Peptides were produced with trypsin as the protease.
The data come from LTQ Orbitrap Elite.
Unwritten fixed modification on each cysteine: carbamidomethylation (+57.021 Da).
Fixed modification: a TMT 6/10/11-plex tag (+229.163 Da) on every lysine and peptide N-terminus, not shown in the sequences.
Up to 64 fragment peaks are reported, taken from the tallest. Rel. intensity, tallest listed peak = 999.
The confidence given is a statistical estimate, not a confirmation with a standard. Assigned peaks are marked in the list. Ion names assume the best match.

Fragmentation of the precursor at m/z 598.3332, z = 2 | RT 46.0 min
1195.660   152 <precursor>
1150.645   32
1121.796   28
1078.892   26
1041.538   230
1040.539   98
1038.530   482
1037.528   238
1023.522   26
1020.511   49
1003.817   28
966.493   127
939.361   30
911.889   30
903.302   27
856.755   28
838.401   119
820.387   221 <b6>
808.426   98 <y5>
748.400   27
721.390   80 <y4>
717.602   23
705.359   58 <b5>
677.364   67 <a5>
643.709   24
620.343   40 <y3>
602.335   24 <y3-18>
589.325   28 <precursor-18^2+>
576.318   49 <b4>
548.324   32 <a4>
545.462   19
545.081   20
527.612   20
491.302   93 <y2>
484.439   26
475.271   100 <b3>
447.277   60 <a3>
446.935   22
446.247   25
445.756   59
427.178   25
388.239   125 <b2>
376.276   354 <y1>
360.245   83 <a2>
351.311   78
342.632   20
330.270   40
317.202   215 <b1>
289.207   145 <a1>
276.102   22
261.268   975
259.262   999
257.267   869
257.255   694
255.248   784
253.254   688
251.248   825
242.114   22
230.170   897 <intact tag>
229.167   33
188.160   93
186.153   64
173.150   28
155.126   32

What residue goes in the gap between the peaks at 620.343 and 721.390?
Observed 101.047, residue mass 101.048, matched to threonine (T).

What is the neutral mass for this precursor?
The expression (m/z − 1.00728) × 2 evaluates to 1194.652 Da.

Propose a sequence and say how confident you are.
SASTEDK [0.99]

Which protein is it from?
Sterol carrier protein 2 (MGAL_10B089767, A0A8B6FV39), residues 418 to 424.

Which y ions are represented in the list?
y1, y2, y3, y4 and y5.